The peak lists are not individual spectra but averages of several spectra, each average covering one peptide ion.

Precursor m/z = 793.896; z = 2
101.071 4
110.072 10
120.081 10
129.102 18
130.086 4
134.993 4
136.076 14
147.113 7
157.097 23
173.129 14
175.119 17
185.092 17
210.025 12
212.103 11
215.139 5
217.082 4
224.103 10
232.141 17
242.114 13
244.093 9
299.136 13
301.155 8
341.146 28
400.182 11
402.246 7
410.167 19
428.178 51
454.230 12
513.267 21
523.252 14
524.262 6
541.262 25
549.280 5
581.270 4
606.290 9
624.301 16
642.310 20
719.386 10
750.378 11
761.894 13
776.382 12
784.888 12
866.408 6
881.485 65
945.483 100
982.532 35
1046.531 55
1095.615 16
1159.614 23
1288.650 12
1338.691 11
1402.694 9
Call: SPGGEITPEGLM(ox)AVGR (confidence 0.99)
PTMs: oxidation on M12 | Elemental formula: C66H111N19O24S | Share of listed intensity explained: 84% | Bond coverage: 12 of 15 | Order not fixed by the main ion series: P8-E9, G10-L11, A13-V14
Identified fragments: 945.483 -> y9 | 881.485 -> y9-CH4SO | 1046.531 -> y10 | 428.178 -> b5 | 982.532 -> y10-CH4SO | 341.146 -> internal PGGE | 541.262 -> b6 | 157.097 -> a2 | 1159.614 -> y11 | 513.267 -> a6 | 642.310 -> b7 | 410.167 -> b5-H2O | 175.119 -> y1 | 185.092 -> b2 | 232.141 -> y2 | 624.301 -> b7-H2O | 1095.615 -> y11-CH4SO | 523.252 -> b6-H2O | 242.114 -> b3 | 299.136 -> b4 | 761.894 -> parent-CH4SO(2+) | 784.888 -> parent-H2O(2+) | 454.230 -> internal PGGEI | 1288.650 -> y12 | 750.378 -> y15(2+) | 1338.691 -> y14-CH4SO | 400.182 -> a5 | 212.103 -> internal PGG | 224.103 -> b3-H2O | 719.386 -> y7 | 1402.694 -> y14 | 244.093 -> internal GGE | 402.246 -> y4 | 524.262 -> b6-H2O M+1 | 215.139 -> internal IT | 549.280 -> y5

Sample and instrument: The sample derives from Escherichia coli. Fragmentation = HCD.